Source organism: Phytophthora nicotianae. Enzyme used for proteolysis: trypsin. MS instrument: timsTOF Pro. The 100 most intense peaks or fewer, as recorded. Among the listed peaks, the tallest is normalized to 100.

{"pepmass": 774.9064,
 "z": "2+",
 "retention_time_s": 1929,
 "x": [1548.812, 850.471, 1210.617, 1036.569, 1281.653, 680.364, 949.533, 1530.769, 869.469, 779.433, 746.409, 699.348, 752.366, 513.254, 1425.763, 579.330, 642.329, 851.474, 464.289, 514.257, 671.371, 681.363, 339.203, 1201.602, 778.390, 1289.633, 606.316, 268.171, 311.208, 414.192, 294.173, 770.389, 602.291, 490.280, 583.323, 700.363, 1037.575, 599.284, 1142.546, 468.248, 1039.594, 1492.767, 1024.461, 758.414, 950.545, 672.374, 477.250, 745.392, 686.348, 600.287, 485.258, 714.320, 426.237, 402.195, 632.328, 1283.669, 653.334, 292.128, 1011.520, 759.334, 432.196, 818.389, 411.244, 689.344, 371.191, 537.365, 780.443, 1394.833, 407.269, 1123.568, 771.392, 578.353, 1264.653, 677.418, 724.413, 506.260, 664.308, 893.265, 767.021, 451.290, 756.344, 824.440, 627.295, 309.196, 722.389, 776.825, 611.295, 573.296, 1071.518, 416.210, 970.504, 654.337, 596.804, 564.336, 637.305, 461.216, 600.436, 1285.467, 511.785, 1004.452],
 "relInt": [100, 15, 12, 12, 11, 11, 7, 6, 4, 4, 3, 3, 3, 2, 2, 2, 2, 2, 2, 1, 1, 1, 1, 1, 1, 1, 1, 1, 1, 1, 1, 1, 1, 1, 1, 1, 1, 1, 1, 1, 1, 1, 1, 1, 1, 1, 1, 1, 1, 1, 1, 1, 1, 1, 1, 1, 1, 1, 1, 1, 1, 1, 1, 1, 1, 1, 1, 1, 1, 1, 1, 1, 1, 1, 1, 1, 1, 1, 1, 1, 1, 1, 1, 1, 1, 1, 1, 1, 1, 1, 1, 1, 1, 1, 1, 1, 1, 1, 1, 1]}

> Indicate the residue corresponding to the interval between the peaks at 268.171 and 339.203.
The gap comes to 71.032. The residue that fits is alanine (A), residue mass 71.037.

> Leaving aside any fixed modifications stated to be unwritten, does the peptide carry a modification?
Yes, this peptide has propionamide on C5.

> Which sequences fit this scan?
{"GPIAC[Propionamide]SVAVTDGFLK": "90%"}

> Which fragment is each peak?
b3 = 268.171 | a4 = 311.208 | b4 = 339.203 | y3 = 407.269 | int AC[Propionamide]SV = 432.196 | y4 = 464.289 | a5 = 485.258 | b5 = 513.254 | y11-H2O++ = 596.804 | y12-H2O++ = 632.328 | int PIAC[Propionamide]SV = 642.329 | y6 = 680.364 | y6 iso1 = 681.363 | b7 = 699.348 | y14++ = 746.409 | b8 = 770.389 | b8 iso1 = 771.392 | y7 = 779.433 | y7 iso1 = 780.443 | y8 = 850.471 | y8 iso1 = 851.474 | b9 = 869.469 | y9 = 949.533 | b10 = 970.504 | y10 = 1036.569 | y10 iso1 = 1037.575 | b12 = 1142.546 | y11 = 1210.617 | y12 = 1281.653 | b13 = 1289.633 | precursor = 1548.812

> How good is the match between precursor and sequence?
Referenced to the computed m/z of 774.9082, the error is -2.3 ppm.

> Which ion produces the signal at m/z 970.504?
At m/z 970.504 the ion is b10, which denotes the first 10 residues (GPIACSVAVT), charge 1+.